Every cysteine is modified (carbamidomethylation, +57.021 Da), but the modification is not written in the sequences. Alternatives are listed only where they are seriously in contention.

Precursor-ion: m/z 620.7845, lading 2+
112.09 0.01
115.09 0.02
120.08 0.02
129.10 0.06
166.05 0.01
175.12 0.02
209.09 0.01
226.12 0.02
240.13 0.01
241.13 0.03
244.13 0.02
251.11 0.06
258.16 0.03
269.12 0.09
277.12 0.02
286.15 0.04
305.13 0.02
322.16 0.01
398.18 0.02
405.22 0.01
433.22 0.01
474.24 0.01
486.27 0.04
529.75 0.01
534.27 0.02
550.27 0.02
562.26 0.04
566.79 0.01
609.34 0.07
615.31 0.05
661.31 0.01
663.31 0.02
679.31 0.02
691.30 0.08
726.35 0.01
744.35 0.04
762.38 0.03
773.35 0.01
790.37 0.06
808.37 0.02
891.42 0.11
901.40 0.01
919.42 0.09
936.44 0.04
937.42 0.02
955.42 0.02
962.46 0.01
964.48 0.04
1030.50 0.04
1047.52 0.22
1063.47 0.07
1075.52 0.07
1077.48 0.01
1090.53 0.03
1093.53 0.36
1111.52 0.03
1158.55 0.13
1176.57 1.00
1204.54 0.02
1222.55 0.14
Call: ERFEEVERM(+15.99) 99%
Elemental formula: C51H81N15O19S
Error: -0.8 ppm
Bond coverage: 8 of 8
Taxon: Caenorhabditis elegans
Measured neutral mass: 1239.554 Da
Termini: one end was not made by the enzyme
Order not fixed by the main ion series: none
Annotation:
112.09 → imm(R-NH3)
120.08 → imm(F)
166.05 → y1
258.16 → a2
269.12 → b2-NH3
286.15 → b2
305.13 → y2-NH3
322.16 → y2
405.22 → a3
433.22 → b3
486.27 → y4-CH4SO
529.75 → b8-NH3++
534.27 → a4
550.27 → y4
562.26 → b4
615.31 → y5-CH4SO
663.31 → a5
679.31 → y5
691.30 → b5
744.35 → y6-CH4SO
762.38 → a6
773.35 → b6-NH3
790.37 → b6
891.42 → a7
901.40 → b7-H2O
919.42 → b7
955.42 → y7
1047.52 → a8
1075.52 → b8
1111.52 → y8

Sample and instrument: organism=Caenorhabditis elegans. Meiotic nuclei isolated from young adults; anti-HA immunoprecipitation of SYP-4::HA, SDS-PAGE, in-gel trypsin or chymotrypsin digestion; nanoLC C18 (HSS T3) coupled to Orbitrap Fusion Lumos, positive mode, data-dependent MS/MS; Mascot search with phospho (STY). Experimental condition: strain: syp-4::ha(ie29); gfp::cosa-1(meIs8); genotype: HA-tagged SYP-4, GFP-tagged COSA-1; material: meiotic nuclei from germline; time: young adult (48 hours after L1); medium: peptone-enriched nematode growth medium with E. coli OP50; treatment: bait: anti-HA antibody (SYP-4::HA); extract: anti-HA immunoprecipitation, in-gel digestion. Proteins were subjected to digestion with chymotrypsin.